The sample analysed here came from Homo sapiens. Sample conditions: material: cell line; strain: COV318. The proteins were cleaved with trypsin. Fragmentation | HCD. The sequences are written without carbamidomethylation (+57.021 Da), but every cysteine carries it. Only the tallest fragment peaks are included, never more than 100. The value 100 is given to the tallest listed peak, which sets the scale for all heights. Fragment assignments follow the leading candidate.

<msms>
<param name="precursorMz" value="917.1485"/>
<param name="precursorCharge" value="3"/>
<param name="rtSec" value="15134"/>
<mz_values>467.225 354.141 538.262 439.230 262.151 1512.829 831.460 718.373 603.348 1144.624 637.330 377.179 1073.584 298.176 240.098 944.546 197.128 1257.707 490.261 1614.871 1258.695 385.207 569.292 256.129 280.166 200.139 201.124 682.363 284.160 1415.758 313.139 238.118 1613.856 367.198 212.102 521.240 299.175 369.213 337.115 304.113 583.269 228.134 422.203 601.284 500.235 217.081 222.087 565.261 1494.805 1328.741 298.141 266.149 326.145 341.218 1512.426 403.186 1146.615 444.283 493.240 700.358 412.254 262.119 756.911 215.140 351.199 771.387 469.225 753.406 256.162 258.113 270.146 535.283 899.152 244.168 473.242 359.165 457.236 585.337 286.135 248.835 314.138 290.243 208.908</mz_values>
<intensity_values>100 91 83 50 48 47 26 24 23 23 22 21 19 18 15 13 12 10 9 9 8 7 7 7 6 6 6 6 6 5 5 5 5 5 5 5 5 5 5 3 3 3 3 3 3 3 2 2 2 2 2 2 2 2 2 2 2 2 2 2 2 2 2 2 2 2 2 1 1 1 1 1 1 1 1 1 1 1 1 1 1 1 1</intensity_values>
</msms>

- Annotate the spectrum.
  262.151 -> y2, 377.179 -> y3, 490.261 -> y4, 603.348 -> y5, 718.373 -> y6, 831.460 -> y7, 944.546 -> y8, 1073.584 -> y9, 1144.624 -> y10, 1257.707 -> y11, 1328.741 -> y12, 1512.829 -> y14, 756.911 -> y14++, 240.098 -> b2, 354.141 -> b3, 467.225 -> b4, 538.262 -> b5, 637.330 -> b6, 359.165 -> y3-H2O, 585.337 -> y5-H2O, 700.358 -> y6-H2O, 1494.805 -> y14-H2O, 222.087 -> b2-H2O, 337.115 -> b3-NH3, 521.240 -> b5-NH3, 212.102 -> a2, 326.145 -> a3, 439.230 -> a4, 197.128 -> internal PV, 200.139 -> internal NL-CO, 201.124 -> internal VT, 217.081 -> internal SE, 228.134 -> internal NL, 238.118 -> internal PSA-H2O, 256.129 -> internal PSA, 266.149 -> internal SPV-H2O, 280.166 -> internal PVT-H2O, 284.160 -> internal SPV, 298.176 -> internal PVT, 304.113 -> internal SES, 314.138 -> internal ESP, 369.213 -> internal PSAL, 385.207 -> internal SPVT, 403.186 -> internal VSES, 569.292 -> internal PSALAE

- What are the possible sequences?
  (-17.03)-QQNLAVSESPVTPSALAELLDLLDSR (prob. 0.99)

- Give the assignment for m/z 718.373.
  The ion observed at m/z 718.373 is y6. It represents the last 6 residues (DLLDSR), charge 1+.

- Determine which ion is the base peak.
  m/z 467.225 corresponds to b4, i.e. the first 4 residues (QQNL), charge 1+.

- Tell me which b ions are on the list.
  b2, b3, b4, b5 and b6.